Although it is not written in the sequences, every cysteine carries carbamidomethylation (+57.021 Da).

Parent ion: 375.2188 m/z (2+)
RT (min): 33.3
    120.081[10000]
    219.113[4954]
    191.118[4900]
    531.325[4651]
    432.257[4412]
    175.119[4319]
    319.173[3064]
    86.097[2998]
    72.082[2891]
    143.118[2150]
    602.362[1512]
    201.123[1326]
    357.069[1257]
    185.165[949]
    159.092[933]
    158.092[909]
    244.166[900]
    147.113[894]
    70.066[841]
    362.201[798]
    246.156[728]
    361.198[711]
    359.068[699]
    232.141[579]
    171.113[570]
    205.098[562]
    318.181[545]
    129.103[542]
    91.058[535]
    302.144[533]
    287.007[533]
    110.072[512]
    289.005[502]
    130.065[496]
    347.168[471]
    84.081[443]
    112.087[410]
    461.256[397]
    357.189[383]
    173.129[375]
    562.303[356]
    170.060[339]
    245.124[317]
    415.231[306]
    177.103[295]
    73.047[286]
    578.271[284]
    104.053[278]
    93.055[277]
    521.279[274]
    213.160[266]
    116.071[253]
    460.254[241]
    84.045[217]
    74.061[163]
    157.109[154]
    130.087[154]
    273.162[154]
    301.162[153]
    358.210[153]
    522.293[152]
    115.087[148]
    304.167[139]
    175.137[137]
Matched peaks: 175.119 = y1 +R, 319.173 = y3 +GS, 432.257 = y4 +L, 531.325 = y5 +V, 602.362 = y6 +A, 219.113 = b2 +FA, 318.181 = b3 +V, 157.109 = y1-H2O, 158.092 = y1-NH3, 245.124 = y2-NH3, 301.162 = y3-H2O, 302.144 = y3-NH3, 415.231 = y4-NH3, 191.118 = a2, 143.118 = int AV-CO, 171.113 = int AV, 185.165 = int VL-CO, 213.160 = int VL, 72.082 = immonium V, 86.097 = immonium L/I, 112.087 = immonium R-NH3, 120.081 = immonium F
First choice: FAVLGSR
Assignment confidence: very high, 99%
PTMs: none | Mass error: -0.2 ppm | Intensity explained: 72% | Cleavages seen: 5 of 6 | Protein match: Monooxygenase (FRAAL2173, Q0RNR4) | Organism: Frankia alni | Order taken from the database: G5-S6

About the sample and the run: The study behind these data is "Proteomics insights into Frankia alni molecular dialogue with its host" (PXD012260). The analysed material came from Frankia alni ACN14a. The sample: strain: ACN14a. Proteolytic enzyme: trypsin. The mass spectrometer used for acquisition was Q Exactive.